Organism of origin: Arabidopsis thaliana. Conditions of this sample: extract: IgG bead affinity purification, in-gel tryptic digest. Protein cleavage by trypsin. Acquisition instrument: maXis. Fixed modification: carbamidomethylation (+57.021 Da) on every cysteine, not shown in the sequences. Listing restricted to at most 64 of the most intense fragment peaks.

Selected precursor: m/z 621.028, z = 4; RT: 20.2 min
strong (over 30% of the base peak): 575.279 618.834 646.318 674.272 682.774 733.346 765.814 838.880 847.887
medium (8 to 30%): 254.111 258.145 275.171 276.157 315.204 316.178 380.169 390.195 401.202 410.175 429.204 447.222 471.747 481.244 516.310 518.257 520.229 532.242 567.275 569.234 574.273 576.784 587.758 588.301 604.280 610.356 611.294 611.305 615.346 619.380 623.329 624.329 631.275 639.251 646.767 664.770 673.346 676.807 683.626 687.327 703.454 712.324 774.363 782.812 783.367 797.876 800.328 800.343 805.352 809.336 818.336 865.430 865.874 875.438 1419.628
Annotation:
575.279  y7
733.346  y9
646.318  y8
765.814  b17-18^2
682.774  b15^2
518.257  y6
818.336  b18^2
447.222  y5
258.145  y3-17
809.336  b18-18^2
275.171  y3
865.874  b19-18^2
390.195  y4
639.251  b14^2
Proposed peptide: GEGGAAADHHSEASSPSSLSAGAGN(deam)GAK
Confidence: highly likely
Runners-up: n/a
Modified residues: deamidation on N25
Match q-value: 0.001
Protein's organism: Arabidopsis thaliana